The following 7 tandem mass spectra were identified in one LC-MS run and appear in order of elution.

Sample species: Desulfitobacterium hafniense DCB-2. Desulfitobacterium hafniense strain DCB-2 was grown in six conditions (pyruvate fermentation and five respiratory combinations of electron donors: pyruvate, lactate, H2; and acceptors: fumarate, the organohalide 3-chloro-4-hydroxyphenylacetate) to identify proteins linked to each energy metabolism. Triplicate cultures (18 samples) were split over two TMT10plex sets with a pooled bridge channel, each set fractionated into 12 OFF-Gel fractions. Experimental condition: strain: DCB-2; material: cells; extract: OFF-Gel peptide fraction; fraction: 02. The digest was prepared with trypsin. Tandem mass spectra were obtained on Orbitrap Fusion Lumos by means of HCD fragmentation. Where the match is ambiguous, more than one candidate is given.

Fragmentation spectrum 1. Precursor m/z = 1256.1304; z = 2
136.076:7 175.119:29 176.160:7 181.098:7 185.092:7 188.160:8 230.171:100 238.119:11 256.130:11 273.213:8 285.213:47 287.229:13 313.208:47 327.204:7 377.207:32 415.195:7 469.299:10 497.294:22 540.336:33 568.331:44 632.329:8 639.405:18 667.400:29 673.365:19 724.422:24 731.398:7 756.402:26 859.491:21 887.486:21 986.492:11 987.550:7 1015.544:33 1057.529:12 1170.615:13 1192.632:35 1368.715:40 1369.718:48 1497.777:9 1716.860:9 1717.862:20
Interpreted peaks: tag ion (230.171), y13-CH4SO isotope (1369.718), b4-CH4SO (568.331), y13-CH4SO (1368.715), b8-CH4SO (1015.544), b1 (377.207), b5-CH4SO (667.400), y1 (175.119), y7-CH4SO (756.402), b6-CH4SO (724.422), b3-CH4SO (497.294), b7-CH4SO (887.486), y6 (673.365), y11-CH4SO (1170.615), y10-CH4SO (1057.529), y9-CH4SO (986.492), y16-CH4SO (1716.860), b4 (632.329), b5 (731.398), imm(Y) (136.076), y3-NH3 (415.195)
Ranked matches:
1) [TMT6plex]-M[Oxidation]PSAVGYQPTLATEM[Oxidation]GALQER (prob. 90%)
Source protein: ATP synthase subunit beta (atpD, B8FZ34)
Species: Desulfitobacterium hafniense
Stretches of unproven order: P2-A4, G6-M15, G16-E20

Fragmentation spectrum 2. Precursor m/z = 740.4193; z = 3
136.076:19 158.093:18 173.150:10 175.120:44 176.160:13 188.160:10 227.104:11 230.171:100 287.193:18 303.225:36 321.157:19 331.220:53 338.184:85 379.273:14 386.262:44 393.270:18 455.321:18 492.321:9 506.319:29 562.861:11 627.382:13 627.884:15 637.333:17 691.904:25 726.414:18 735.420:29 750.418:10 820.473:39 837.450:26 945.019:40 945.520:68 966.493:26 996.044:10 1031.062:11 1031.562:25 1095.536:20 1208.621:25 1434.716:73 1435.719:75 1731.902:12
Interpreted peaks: tag ion (230.171), y2 (338.184), y12 isotope (1435.719), y12 (1434.716), y14²⁺ isotope (945.520), b1 (331.220), y1 (175.120), y14²⁺ (945.019), b11²⁺ (820.473), a1 (303.225), b9²⁺ (735.420), b5²⁺ (506.319), y7 (837.450), y8 (966.493), y10 (1208.621), b8²⁺ (691.904), y9 (1095.536), y2-NH3 (321.157), imm(Y) (136.076), b9-H2O²⁺ (726.414), internal-PK[TMT6plex] (455.321), y1-NH3 (158.093), b3²⁺ (393.270), y5 (637.333), b7²⁺ isotope (627.884), b7²⁺ (627.382), internal-PE (227.104), b6²⁺ (562.861), y6 (750.418)
Ranked matches:
1) [TMT6plex]-TPK[TMT6plex]PELEESLGIEYR (prob. 99%)
Source protein: Glyoxylate/hydroxypyruvate reductase B (Dhaf_2820, B8FXC5)
Species: Desulfitobacterium hafniense
Stretches of unproven order: P2-K3, P4-E5, I12-E13

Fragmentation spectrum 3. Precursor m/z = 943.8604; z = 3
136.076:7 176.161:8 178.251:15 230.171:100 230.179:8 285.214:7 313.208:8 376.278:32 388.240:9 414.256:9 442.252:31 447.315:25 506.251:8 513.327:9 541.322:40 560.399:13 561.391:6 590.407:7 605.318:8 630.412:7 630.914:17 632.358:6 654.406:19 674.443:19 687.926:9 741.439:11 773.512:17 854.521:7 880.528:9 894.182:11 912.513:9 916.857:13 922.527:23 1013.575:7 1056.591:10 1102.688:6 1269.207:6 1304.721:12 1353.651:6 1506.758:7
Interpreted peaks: tag ion (230.171), b3-CH4SO (541.322), y1 (376.278), b2-CH4SO (442.252), y2 (447.315), prec-CH4SO³⁺ (922.527), b4-CH4SO (654.406), y4 (674.443), y5 (773.512), y3 (560.399), b5-CH4SO (741.439), y15²⁺ (1056.591), y8²⁺ (687.926), b2 (506.251), b3 (605.318), b6-CH4SO (854.521), b12-CH4SO (1506.758), y7²⁺ (630.412), imm(Y) (136.076)
Ranked matches:
1) [TMT6plex]-M[Oxidation]EVISLSGYTEDEK[TMT6plex]VNIAK[TMT6plex] (prob. 99%)
Source protein: Lon protease (lon, B8FVH1)
Species: Desulfitobacterium hafniense
Stretches of unproven order: M1-E2, S5-E11, E13-K14

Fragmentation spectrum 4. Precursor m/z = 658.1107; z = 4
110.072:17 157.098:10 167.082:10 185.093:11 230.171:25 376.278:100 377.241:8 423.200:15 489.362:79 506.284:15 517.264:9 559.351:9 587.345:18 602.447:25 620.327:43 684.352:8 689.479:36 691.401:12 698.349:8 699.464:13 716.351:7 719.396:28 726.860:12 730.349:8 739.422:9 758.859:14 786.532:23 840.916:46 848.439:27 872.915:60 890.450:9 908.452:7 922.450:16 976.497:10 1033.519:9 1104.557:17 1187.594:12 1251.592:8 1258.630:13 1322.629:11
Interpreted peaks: y1 (376.278), y2 (489.362), b14²⁺ (872.915), b3 (620.327), y4 (689.479), b4 (719.396), b5 (848.439), tag ion (230.171), y3 (602.447), y5 (786.532), imm(H) (110.072), b8 (1104.557), b15²⁺ (922.450), b2 (506.284), internal-HGID (423.200), b12²⁺ (758.859), b10-CH4SO (1258.630), a4 (691.401), b9-CH4SO (1187.594), b10 (1322.629), internal-PS (185.093), b6 (976.497), internal-PS-H2O (167.082), internal-PS-CO (157.098), b7 (1033.519), b11²⁺ (730.349), b1 (377.241), b9 (1251.592)
Ranked matches:
1) [TMT6plex]-FENVEQGAM[Oxidation]AHGIDVPSLIK[TMT6plex] (prob. 99%)
Source protein: DUF1858 domain-containing protein (Dhaf_1071, B8FZQ7)
Species: Desulfitobacterium hafniense
Stretches of unproven order: I13-D14

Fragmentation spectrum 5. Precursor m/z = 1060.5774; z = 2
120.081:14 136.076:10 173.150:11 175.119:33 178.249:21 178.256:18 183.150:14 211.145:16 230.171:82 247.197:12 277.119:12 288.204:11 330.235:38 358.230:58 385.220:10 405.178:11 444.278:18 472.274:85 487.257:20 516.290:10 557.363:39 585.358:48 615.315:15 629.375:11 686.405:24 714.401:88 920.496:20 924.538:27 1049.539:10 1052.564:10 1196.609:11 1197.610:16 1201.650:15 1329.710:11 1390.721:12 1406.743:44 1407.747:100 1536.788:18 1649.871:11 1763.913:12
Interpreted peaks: b4 (714.401), b2 (472.274), tag ion (230.171), b1 (358.230), b3 (585.358), y11 (1406.743), a3 (557.363), a1 (330.235), y1 (175.119), b6 (924.538), a4 (686.405), internal-EPLF (487.257), y7 (920.496), a2 (444.278), internal-PL (211.145), y9 isotope (1197.610), internal-PLFEQ (615.315), imm(F) (120.081), internal-PL-CO (183.150), internal-FE (277.119), y5 (629.375), internal-FEQ (405.178), y2 (288.204), y9 (1196.609), imm(Y) (136.076), y4 (516.290), y3-NH3 (385.220), y8 (1049.539)
Ranked matches:
1) [TMT6plex]-QNLEPLFEQYINNLR (prob. 99%)
Stretches of unproven order: P5-L6, Q9-Y10

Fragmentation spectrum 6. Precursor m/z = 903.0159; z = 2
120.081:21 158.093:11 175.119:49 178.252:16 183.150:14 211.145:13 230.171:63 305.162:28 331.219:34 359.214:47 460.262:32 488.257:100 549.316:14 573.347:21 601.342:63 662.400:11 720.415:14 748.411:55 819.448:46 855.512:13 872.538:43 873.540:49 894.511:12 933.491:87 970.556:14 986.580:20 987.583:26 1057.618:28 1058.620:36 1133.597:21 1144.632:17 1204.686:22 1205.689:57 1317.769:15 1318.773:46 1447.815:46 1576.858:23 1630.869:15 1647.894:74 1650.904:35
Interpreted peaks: b2 (488.257), b6 (933.491), b3 (601.342), tag ion (230.171), b4 (748.411), y1 (175.119), b1 (359.214), b5 (819.448), y8 (872.538), y10 isotope (1058.620), a1 (331.219), a2 (460.262), y2-NH3 (305.162), y10 (1057.618), y11 (1204.686), a3 (573.347), imm(F) (120.081), y9 (986.580), y12 (1317.769), y5 (549.316), a4 (720.415), internal-PL-CO (183.150), internal-PL (211.145), y8-NH3 (855.512), y1-NH3 (158.093), y6 (662.400)
Ranked matches:
1) [TMT6plex]-EELFANPLLGGIFR (prob. 99%)
Source protein: 1-acyl-sn-glycerol-3-phosphate acyltransferase (Dhaf_3386, B8G2Q4)
Species: Desulfitobacterium hafniense
Stretches of unproven order: P7-L8, G10-F13

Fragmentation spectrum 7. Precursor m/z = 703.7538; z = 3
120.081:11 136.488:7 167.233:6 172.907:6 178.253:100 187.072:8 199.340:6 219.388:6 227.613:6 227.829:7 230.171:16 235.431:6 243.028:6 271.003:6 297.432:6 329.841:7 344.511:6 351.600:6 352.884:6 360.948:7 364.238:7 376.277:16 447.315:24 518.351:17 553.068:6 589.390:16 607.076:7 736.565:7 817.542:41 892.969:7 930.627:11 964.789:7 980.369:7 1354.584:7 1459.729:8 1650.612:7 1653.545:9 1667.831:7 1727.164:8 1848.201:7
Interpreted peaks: b5 (817.542), y2 (447.315), y3 (518.351), y4 (589.390), y1 (376.277), tag ion (230.171), imm(F) (120.081), b6 (930.627)
Ranked matches:
1) [TMT6plex]-LTFLLLGEDAAFAAAK[TMT6plex] (prob. 90%)
Source protein: Extracellular solute-binding protein family 5 (Dhaf_0035, B8FXZ9)
Species: Desulfitobacterium hafniense
Stretches of unproven order: L1-L5, G7-F12